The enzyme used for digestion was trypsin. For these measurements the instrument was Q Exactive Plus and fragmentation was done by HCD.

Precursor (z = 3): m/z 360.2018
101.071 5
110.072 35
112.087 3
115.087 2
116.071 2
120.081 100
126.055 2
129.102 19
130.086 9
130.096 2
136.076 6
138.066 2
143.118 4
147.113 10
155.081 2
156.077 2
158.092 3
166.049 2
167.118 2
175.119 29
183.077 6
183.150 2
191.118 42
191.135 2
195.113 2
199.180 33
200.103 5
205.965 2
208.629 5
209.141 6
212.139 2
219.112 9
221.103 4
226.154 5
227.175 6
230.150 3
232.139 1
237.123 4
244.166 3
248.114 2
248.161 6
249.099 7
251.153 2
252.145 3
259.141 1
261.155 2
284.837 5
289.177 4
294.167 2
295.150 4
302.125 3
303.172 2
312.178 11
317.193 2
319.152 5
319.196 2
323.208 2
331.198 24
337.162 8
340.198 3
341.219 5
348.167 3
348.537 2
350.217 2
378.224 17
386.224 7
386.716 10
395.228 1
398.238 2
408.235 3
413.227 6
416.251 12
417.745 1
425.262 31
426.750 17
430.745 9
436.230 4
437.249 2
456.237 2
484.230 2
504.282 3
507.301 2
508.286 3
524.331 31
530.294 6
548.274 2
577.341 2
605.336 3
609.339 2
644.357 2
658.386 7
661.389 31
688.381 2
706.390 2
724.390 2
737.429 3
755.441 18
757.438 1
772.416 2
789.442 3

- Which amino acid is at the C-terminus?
  Arginine (R).

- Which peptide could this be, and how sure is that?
  AFAQHVLHR
Certainty: confident, 99%

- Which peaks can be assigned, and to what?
  101.07 is Imm-Q, 110.07 is Imm-H, 112.09 is Imm-R-NH3, 120.08 is Imm-F, 158.09 is y1-NH3, 175.12 is y1, 191.12 is a2, 200.10 is AQ internal, 219.11 is b2, 251.15 is LH internal, 294.17 is y2-H2O, 295.15 is y2-NH3, 312.18 is y2, 331.20 is y5^2+, 337.16 is AQH internal, 350.22 is HVL internal, 386.72 is y6-NH3^2+, 395.23 is y6^2+, 408.24 is y3-NH3, 425.26 is y3, 430.75 is y7^2+, 436.23 is AQHV internal, 484.23 is FAQH internal, 504.28 is y8^2+, 507.30 is y4-NH3, 524.33 is y4, 644.36 is y5-NH3, 661.39 is y5, 772.42 is y6-NH3, 789.44 is y6

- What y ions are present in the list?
  y1, y2, y3, y4, y5, y6, y7 and y8.

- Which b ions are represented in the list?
  b2.

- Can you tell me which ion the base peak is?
  At m/z 120.081: Imm-F, corresponding to the immonium ion of phenylalanine.